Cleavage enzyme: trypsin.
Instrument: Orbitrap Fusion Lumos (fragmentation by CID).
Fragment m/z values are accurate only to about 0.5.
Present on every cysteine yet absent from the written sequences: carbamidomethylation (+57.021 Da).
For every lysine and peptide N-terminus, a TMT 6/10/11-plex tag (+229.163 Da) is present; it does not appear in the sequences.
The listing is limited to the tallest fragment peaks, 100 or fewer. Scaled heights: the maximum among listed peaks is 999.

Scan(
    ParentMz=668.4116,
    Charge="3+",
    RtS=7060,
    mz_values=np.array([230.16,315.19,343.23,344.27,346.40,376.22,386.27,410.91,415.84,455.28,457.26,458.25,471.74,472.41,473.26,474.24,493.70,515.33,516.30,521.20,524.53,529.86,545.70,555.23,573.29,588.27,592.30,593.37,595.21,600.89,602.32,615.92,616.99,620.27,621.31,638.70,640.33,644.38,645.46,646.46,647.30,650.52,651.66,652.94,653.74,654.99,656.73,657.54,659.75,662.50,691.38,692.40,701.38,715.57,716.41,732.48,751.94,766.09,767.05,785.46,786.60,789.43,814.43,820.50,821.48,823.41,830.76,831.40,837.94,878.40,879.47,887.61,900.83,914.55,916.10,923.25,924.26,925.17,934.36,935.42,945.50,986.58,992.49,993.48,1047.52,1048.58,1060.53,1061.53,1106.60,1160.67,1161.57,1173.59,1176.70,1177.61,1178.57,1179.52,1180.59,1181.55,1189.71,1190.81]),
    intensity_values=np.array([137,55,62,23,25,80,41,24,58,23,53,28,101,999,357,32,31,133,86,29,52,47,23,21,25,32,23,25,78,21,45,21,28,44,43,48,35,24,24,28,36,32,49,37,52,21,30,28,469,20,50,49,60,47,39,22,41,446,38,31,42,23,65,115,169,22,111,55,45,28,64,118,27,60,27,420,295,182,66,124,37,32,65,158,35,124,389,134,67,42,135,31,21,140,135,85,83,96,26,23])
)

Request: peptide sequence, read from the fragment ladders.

The 3+ precursor ion, m/z 668.4116, has neutral mass 2002.213 Da.

y ladder (C-terminus first), start = water + proton (19.018):
y1 376.22: +357.20 = K(+229.16)
y3 830.76: +454.54 = possibly K(+229.16) + P
y(n) 1189.71: +358.95 = a gap of unknown composition
Last y -> MH+ (whole peptide): 813.51 = a gap of unknown composition

The b ions, taken from the N-terminus, build up from a proton (1.007):
b1 343.23: +342.22 = L/I with the terminal +229.16
b2 472.41: +129.18 = E
b3 573.29: +100.88 = T
b4 701.38: +128.09 = Q
b6 945.50: +244.12 = possibly D + E, or F + P, or L/I + M, or M(+15.99) + P
b7 1060.53: +115.03 = D
b8 1173.59: +113.06 = L/I
(MH+ - H2O) less the final b ion: 811.62 = a gap of unknown composition

Across the two ladders, b 701.38 to the complement of y 1189.71: 113.14 = L/I
Across the two ladders, b 945.50 to the complement of y 1189.71: 130.98 = M

Putting the steps together: LETQLMDL{454.54}K. This is not a full sequence. L is written for L/I.

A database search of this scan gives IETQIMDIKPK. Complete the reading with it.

K(+229.16)P weighs 454.311, for the gap of 454.54.
Its calculated mass is 2002.211 Da, and the precursor gives 2002.213.

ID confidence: 0.99
Fragment assignments: y1 = 376.22 | y3 = 830.76 | y6 = 1189.71 | b1 = 343.23 | b2 = 472.41 | b3 = 573.29 | b4 = 701.38 | b6 = 945.50 | b7 = 1060.53 | b8 = 1173.59 | b9++ = 766.09 | b7 isotope = 1061.53 | y6 isotope = 1190.81